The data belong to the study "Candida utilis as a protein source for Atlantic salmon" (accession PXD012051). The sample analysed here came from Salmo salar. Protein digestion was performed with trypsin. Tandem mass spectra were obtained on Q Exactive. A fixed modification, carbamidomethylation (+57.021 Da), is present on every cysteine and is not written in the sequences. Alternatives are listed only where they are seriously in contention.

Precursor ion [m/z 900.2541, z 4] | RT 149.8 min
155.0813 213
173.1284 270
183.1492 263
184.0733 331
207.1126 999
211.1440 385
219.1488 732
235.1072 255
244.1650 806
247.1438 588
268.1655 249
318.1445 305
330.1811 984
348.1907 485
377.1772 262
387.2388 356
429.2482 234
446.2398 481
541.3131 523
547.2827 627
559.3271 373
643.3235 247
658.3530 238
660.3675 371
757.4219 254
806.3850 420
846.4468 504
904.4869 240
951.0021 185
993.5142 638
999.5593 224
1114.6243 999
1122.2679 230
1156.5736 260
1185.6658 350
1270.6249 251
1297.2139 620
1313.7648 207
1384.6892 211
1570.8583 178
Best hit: FVTVPGYKIPILNIEVSSFRAELPAFGFFIPK selected as M+1 (very low, 20%); else FVTVPGYKIPILN(+0.98)IEVSSFRAELPAFGFFIPK (very low, 15%)
Annotated peaks, assuming the first: 219.15 a2 | 244.17 y2 | 247.14 b2 | 318.14 int PGY | 330.18 b3-H2O | 348.19 b3 | 429.25 b4-H2O | 446.24 int PGYK | 559.33 int PGYKI | 660.37 y12-NH3++ | 999.56 y26+++